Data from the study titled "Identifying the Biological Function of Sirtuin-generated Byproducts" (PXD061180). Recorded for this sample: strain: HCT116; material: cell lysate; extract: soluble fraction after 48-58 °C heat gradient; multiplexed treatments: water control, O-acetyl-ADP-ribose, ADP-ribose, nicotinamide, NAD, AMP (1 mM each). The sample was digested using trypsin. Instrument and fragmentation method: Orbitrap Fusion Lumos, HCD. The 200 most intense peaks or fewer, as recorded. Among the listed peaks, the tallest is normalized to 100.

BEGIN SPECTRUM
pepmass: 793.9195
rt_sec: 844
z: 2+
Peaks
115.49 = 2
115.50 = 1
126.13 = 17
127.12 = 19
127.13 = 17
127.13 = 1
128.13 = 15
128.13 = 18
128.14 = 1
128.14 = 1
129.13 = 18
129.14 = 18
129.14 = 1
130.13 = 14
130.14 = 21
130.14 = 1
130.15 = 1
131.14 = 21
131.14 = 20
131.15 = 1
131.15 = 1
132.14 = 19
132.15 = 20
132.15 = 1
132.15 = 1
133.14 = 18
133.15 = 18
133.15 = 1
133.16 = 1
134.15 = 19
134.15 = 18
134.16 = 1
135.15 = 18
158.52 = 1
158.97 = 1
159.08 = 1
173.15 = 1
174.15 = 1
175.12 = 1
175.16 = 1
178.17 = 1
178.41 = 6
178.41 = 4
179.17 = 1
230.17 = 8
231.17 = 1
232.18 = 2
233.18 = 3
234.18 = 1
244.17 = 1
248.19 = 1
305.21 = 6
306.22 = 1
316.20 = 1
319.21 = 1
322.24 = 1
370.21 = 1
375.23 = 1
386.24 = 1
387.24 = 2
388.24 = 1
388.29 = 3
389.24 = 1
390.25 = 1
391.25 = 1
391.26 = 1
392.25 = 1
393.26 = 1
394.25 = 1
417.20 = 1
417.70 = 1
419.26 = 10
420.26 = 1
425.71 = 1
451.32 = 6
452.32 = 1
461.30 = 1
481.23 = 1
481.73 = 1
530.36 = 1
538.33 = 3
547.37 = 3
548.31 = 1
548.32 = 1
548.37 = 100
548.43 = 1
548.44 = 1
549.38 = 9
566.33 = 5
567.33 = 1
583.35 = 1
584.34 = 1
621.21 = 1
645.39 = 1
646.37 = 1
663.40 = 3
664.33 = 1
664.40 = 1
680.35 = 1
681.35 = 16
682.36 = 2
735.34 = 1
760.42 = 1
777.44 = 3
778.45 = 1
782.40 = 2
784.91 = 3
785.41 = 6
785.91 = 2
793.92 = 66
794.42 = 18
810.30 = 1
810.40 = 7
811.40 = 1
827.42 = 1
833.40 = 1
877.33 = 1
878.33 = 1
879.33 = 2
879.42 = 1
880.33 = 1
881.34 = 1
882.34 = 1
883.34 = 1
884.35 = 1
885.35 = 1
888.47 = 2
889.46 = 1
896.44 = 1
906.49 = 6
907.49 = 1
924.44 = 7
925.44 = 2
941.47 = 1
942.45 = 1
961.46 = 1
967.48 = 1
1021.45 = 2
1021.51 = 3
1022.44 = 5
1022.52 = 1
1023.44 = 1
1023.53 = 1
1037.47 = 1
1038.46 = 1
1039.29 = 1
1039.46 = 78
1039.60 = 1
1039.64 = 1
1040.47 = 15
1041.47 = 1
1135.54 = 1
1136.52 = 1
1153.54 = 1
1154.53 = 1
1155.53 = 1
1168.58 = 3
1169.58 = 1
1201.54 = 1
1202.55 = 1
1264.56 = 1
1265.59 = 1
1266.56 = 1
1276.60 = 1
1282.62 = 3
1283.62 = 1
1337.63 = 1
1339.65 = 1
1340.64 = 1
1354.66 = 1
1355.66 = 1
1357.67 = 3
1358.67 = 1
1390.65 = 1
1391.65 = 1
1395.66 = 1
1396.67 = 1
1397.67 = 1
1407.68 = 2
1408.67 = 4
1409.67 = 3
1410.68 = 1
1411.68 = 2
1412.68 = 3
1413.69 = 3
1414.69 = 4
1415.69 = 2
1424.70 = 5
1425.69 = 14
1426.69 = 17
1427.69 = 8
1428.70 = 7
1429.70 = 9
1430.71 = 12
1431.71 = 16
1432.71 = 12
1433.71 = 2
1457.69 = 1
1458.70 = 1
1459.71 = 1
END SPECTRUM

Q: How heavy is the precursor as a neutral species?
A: Neutral mass = 2 × (m/z − 1.00728) = 1585.824 Da.

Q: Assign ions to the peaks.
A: 126.13 reporter, 127.12 reporter, 127.13 reporter, 127.13 reporter, 128.13 reporter, 128.13 reporter, 128.14 reporter, 128.14 reporter, 129.13 reporter, 129.14 reporter, 129.14 reporter, 130.13 reporter, 130.14 reporter, 130.14 reporter, 130.15 reporter, 131.14 reporter, 131.14 reporter, 131.15 reporter, 131.15 reporter, 132.14 reporter, 132.15 reporter, 132.15 reporter, 132.15 reporter, 133.14 reporter, 133.15 reporter, 133.15 reporter, 133.16 reporter, 134.15 reporter, 134.15 reporter, 134.16 reporter, 135.15 reporter, 305.21 tag ion, 306.22 tag ion M+1, 391.26 a1+, 419.26 b1+, 420.26 b1+ M+1, 451.32 y1+, 452.32 y1+ M+1, 530.36 y2-H2O+, 538.33 a2+, 548.32 b2-H2O+, 548.37 y2+, 549.38 y2+ M+1, 566.33 b2+, 567.33 b2+ M+1, 645.39 y3-H2O+, 646.37 y3-NH3+, 663.40 y3+, 664.33 b3-NH3+, 664.40 y3+ M+1, 681.35 b3+, 682.36 b3+ M+1, 760.42 y4-NH3+, 777.44 y4+, 778.45 y4+ M+1, 782.40 a4+, 784.91 p-H2O++, 785.41 p-NH3++, 785.91 p-NH3++ M+1, 793.92 p++, 794.42 p++ M+1, 810.40 b4+, 811.40 b4+ M+1, 888.47 y5-H2O+, 889.46 y5-NH3+, 896.44 a5+, 906.49 y5+, 907.49 y5+ M+1, 924.44 b5+, 925.44 b5+ M+1, 1021.45 b6-H2O+, 1021.51 y6+, 1022.44 b6-NH3+, 1022.52 y6+ M+1, 1023.44 b6-NH3+ M+1, 1023.53 y6+ M+2, 1039.46 b6+, 1040.47 b6+ M+1, 1041.47 b6+ M+2, 1136.52 b7+, 1168.58 y7+, 1169.58 y7+ M+1

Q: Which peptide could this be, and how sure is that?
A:
#1 [TMTpro]-NFDENDPK[TMTpro]	99%

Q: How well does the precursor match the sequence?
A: The mass error is +0.7 ppm, as the calculated m/z is 793.9189.

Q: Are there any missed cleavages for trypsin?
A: It has none.

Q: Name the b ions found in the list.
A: b1, b2, b3, b4, b5, b6 and b7.